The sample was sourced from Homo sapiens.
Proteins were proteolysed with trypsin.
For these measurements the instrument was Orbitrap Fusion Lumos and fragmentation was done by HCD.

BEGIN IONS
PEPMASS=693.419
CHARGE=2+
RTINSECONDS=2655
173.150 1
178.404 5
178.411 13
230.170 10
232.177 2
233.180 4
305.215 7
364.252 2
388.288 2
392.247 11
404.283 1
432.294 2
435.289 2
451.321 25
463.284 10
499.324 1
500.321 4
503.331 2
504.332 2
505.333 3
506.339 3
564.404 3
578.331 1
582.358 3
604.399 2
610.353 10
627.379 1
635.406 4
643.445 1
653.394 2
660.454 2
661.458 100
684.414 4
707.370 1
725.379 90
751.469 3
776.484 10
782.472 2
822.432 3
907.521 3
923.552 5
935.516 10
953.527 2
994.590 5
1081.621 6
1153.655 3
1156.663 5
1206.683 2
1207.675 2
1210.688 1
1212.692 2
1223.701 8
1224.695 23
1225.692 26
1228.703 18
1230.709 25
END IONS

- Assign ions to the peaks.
  451.32: y1; 564.40: y2; 661.46: y3; 776.48: y4; 923.55: y5; 994.59: y6; 392.25: b1; 463.28: b2; 610.35: b3; 725.38: b4; 822.43: b5; 935.52: b6; 643.45: y3-H2O; 707.37: b4-H2O; 364.25: a1; 435.29: a2; 582.36: a3; 907.52: a6; 684.41: precursor-H2O 2+; 305.22: whole tag

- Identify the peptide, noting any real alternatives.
  [TMTpro]-SAFDPLK[TMTpro] (high)